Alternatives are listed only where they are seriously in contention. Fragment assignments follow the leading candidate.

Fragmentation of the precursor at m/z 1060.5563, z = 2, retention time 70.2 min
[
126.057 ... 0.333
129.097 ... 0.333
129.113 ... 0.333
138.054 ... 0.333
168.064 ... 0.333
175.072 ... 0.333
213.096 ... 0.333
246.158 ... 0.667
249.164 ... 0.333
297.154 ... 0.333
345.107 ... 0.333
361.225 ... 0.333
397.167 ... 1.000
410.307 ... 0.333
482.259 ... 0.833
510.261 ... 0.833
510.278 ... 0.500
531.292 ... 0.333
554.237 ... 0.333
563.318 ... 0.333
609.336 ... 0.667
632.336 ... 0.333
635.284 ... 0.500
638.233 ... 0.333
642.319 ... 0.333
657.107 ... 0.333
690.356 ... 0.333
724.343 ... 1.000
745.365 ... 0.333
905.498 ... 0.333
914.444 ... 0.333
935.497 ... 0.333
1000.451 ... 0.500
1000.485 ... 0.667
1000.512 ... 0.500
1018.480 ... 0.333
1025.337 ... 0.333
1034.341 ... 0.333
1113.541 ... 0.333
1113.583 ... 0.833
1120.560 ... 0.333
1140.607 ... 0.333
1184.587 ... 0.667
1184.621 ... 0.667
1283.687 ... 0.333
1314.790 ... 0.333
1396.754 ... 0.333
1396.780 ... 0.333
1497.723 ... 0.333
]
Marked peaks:
246.158 y2 +AR
531.292 y5 +IGD
632.336 y6 +T
1000.485 y10
1113.583 y11 +L
1184.587 y12 +A
1283.687 y13 +V
642.319 y13^2
1396.754 y14 +L
397.167 b4
510.261 b5 +L
609.336 b6 +V
724.343 b7 +D
690.356 y14-NH3^2
482.259 a5
129.113 Imm-R
Hits:
  (-17.03)-QGLDLVDLVALSGSHTIGDAR	99%
PTMs: cyclisation to pyroglutamate on the N-terminus | Monoisotopic mass: 2119.0909 Da | Precursor mass error: +3.3 ppm | Observed mass: 2119.098 Da

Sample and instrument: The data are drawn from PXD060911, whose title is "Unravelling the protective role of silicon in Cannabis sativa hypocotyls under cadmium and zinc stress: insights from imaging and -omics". The sample was taken from Cannabis sativa. Sample conditions: material: hypocotyl; treatment: control. The peptides come from proteins digested with trypsin. The measurements used TripleTOF 6600 as the mass spectrometer and CID for fragmentation.